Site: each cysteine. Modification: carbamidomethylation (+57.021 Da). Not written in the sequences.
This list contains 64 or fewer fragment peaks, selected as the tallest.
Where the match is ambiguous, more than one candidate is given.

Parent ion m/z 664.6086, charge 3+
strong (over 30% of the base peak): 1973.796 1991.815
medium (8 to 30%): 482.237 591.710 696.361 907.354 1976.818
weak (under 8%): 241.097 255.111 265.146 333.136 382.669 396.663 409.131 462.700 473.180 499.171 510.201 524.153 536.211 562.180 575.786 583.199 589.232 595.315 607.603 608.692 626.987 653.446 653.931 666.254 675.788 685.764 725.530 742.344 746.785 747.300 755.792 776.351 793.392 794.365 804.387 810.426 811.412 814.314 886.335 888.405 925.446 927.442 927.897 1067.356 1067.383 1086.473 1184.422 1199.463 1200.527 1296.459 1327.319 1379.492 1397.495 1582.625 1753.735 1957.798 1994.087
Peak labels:
482.24  y4
595.32  y5 +I
696.36  y6 +T
810.43  y7 +N
925.45  y8 +D
1753.74  y15
927.90  y16 2+ +T
536.21  b4
396.66  b7 2+ +AGQ
907.35  b8 +D
1067.38  b9 +C
591.71  b10 2+ +D
1296.46  b11 +N
1397.50  b12 +T
755.79  b13 2+ +I
793.39  y7-NH3
589.23  b5-H2O
583.20  b10-NH3 2+
1379.49  b12-H2O
746.79  b13-H2O 2+
1991.82  prec
Interpretation: HTCHAGQDCDNTIGSYR
Match confidence: 99%
Modifications: only the fixed ones
Formula: C78H118N28O30S2
Intensity explained: 62%
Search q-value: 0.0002
Species: Homo sapiens
Measured neutral mass: 1990.804 Da
Stretches of unproven order: C3-H4, A5-Q7, G14-R17

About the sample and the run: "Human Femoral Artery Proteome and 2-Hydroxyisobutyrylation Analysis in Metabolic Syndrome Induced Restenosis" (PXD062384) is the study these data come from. Derived from Homo sapiens. Protein cleavage by trypsin. The peptides were measured on timsTOF Pro. Charge deconvolution was applied to those fragments whose charge was readable.